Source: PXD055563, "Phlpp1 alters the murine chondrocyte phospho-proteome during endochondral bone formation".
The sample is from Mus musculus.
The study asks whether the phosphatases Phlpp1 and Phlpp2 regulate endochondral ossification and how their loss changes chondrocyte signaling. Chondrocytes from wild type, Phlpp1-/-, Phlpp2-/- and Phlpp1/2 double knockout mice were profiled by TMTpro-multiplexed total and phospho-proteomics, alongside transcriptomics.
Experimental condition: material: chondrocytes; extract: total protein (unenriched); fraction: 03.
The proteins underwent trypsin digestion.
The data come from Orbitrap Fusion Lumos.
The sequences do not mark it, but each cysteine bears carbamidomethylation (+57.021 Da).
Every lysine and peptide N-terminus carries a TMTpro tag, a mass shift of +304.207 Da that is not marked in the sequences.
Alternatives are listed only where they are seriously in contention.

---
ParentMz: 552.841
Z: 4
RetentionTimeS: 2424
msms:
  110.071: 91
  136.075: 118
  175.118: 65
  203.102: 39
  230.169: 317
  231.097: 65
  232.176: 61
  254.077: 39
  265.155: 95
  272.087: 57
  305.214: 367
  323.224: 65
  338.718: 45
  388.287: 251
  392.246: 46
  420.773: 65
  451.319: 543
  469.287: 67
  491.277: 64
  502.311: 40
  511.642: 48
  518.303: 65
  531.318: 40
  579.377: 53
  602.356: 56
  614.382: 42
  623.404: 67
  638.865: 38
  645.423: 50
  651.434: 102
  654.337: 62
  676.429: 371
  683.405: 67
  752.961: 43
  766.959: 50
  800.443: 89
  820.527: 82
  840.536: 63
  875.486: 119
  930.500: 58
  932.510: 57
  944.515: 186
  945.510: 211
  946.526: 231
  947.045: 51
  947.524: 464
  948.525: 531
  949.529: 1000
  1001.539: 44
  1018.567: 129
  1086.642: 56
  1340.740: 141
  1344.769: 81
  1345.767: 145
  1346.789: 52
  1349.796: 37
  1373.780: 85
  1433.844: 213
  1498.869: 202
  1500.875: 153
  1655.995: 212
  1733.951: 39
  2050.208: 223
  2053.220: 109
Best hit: RSAPGGGNKVPQK
Assignment confidence: fairly high
PTMs: only the fixed ones | Monoisotopic mass: 2207.3320 Da | Matched intensity: 21% | Cleavages seen: 5 of 12 | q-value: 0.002 | Species: Mus musculus | Order taken from the database: R1-N8
Marked peaks: whole tag at 305.21, y3 2+ at 338.72, y1 at 451.32, b10 3+ at 511.64, b2-NH3 at 531.32, y2 at 579.38, b3-NH3 at 602.36, y3 at 676.43, b10 2+ at 766.96, b8 at 1001.54, b9 at 1433.84